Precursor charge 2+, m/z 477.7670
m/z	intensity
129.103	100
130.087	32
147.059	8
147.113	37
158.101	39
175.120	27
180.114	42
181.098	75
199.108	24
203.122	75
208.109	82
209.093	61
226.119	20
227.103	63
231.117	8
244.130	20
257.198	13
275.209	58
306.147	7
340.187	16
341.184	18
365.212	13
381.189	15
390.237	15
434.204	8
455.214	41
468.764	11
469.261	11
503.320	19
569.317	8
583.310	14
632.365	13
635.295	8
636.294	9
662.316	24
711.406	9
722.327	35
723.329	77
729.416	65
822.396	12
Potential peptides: {"QPPEIDKK": "99%"}
Chemical formula: C42H71N11O14
Calculated mass: 953.5182 Da
Source protein: Protein LYRIC (MTDH, Q86UE4)
Residues: 151-158
What each peak is:
129.103	100	y1-H2O
130.087	32	y1-NH3
147.059	8	?
147.113	37	y1
158.101	39	?
175.120	27	?
180.114	42	?
181.098	75	?
199.108	24	?
203.122	75	?
208.109	82	b2-H2O
209.093	61	b2-NH3
226.119	20	b2
227.103	63	?
231.117	8	?
244.130	20	?
257.198	13	y2-H2O
275.209	58	y2
306.147	7	b3-NH3
340.187	16	int(PEI)
341.184	18	?
365.212	13	y6²⁺
381.189	15	?
390.237	15	y3
434.204	8	b4-H2O
455.214	41	int(PEID)
468.764	11	p-H2O²⁺
469.261	11	?
503.320	19	y4
569.317	8	?
583.310	14	int(PEIDK)
632.365	13	y5
635.295	8	?
636.294	9	?
662.316	24	b6-H2O
711.406	9	y6-H2O
722.327	35	?
723.329	77	?
729.416	65	y6
822.396	12	?

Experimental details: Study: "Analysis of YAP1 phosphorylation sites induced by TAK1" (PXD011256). Species sampled: Homo sapiens. Sample details: strain: HEK293T; material: cells; genotype: Flag-YAP with HA-TAK1 overexpression; extract: anti-Flag immunoprecipitate (YAP). Protein cleavage by trypsin. Instrument: LTQ Orbitrap Elite; fragmentation: HCD.